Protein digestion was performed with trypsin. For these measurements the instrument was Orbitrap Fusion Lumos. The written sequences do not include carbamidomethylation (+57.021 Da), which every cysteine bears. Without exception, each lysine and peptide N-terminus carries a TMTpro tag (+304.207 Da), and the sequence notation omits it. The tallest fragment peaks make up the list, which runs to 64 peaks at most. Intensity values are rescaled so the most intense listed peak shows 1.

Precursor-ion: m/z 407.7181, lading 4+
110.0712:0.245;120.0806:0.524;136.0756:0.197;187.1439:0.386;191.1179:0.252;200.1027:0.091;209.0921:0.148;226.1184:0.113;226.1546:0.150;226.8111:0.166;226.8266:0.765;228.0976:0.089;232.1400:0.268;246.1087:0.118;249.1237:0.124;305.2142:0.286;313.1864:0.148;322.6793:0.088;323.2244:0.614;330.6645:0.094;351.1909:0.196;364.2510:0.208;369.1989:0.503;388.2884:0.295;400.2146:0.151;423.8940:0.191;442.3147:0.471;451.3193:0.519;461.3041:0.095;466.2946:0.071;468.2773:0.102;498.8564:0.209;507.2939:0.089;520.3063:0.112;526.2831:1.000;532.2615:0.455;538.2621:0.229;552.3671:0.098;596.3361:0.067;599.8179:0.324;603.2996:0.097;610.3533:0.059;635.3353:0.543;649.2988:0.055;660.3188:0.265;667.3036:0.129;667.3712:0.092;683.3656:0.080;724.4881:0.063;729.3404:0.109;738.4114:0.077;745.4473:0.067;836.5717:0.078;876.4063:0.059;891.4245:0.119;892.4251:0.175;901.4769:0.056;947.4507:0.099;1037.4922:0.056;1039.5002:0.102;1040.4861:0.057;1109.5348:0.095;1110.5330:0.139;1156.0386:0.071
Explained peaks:
m/z 232.1400: y2 +GR
m/z 369.1989: y3 +H
m/z 532.2615: y4 +Y
m/z 603.2996: y5 +A
m/z 660.3188: y6 +G
m/z 330.6645: y6++
m/z 351.1909: y3-H2O
m/z 729.3404: y7-H2O
m/z 876.4063: y8-H2O
m/z 947.4507: y9-H2O
m/z 364.2510: a1
m/z 110.0712: immonium H
m/z 120.0806: immonium F
m/z 136.0756: immonium Y
m/z 305.2142: whole tag
Proposed sequence: SGTIAFSGAYHGR (probable)
Mods: only the fixed ones; Precursor error: -0.4 ppm; Explained intensity: 28%; Backbone bonds with an ion: 5 of 12